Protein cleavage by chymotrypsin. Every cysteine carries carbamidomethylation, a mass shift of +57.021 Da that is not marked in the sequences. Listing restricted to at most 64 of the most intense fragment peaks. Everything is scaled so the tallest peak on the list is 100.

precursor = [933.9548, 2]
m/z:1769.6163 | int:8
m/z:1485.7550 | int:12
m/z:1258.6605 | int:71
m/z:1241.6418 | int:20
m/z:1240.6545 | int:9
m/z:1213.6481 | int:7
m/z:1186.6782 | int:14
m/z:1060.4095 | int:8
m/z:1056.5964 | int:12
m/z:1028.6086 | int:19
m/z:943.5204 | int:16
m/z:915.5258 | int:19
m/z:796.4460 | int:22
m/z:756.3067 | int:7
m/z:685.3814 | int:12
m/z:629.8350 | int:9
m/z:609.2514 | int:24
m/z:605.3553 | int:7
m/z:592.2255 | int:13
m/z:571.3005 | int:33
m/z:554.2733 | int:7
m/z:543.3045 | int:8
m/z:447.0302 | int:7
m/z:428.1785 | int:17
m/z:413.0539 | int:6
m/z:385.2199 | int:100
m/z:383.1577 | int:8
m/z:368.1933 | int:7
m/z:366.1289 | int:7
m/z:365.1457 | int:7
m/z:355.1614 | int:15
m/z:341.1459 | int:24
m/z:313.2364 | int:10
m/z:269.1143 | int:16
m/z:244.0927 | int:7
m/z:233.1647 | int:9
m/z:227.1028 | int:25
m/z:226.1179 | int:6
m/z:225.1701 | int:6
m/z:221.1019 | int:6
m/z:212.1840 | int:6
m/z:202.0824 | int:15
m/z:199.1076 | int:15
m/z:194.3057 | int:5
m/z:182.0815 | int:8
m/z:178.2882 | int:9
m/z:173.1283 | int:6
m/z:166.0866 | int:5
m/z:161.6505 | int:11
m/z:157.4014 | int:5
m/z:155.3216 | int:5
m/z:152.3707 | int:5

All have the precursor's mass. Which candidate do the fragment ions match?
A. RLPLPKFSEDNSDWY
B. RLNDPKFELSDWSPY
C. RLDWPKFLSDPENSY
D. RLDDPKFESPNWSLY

Option C. Matches (b and y ions) = 1 for A, 1 for B, 11 for C and 2 for D.

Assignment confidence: 99%
Fragment ions: 182.0815 [y1], 199.1076 [PE-CO internal], 202.0824 [NS internal], 227.1028 [PE internal], 244.0927 [EN internal], 269.1143 [y2], 341.1459 [PEN internal], 365.1457 [y3-H2O], 366.1289 [y3-NH3], 368.1933 [b3-NH3], 383.1577 [y3], 385.2199 [b3], 428.1785 [PENS internal], 543.3045 [a4], 554.2733 [b4-NH3], 571.3005 [b4], 592.2255 [y5-NH3], 609.2514 [y5], 629.8350 [b10²⁺], 796.4460 [b6], 915.5258 [a7], 943.5204 [b7], 1028.6086 [a8], 1056.5964 [b8], 1240.6545 [b10-H2O], 1241.6418 [b10-NH3], 1258.6605 [b10]